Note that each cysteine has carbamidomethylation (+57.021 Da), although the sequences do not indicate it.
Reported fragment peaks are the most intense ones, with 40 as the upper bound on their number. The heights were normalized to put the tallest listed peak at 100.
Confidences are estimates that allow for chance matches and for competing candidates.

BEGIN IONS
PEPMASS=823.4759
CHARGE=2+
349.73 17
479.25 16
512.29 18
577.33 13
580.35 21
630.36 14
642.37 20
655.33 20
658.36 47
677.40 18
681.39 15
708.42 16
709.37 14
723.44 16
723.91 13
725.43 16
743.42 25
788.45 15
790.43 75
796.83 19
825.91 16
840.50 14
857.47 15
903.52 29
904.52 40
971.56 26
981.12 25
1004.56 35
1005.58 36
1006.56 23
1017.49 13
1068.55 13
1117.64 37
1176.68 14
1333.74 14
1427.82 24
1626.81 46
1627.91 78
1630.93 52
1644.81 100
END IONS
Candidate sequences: {"ISLNTLTLNVKSEK[+86.0368]": "speculative, 30%", "ISLNTLTLNVK[+86.0368]SEK": "speculative, 10%", "other": "tentative, 60%"}
Precursor neutral mass: 1644.937 Da
Ions assigned (top candidate):
ion	m/z
b6	642.37
y5-H2O	658.36
b7-H2O	725.43
b7	743.42
y6	790.43
y7	903.52
y8	1004.56
y9	1117.64
y12-H2O	1427.82

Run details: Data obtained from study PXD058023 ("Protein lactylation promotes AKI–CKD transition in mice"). Sampled organism(s): Mus musculus. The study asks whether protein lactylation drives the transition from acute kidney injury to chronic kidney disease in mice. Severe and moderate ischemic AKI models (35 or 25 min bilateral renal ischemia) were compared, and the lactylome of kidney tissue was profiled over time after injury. Experimental condition: material: kidney. Proteins were proteolysed with trypsin. The measurements were made on timsTOF Pro. Fragment peaks have been charge-reduced to 1+ wherever their charge could be determined.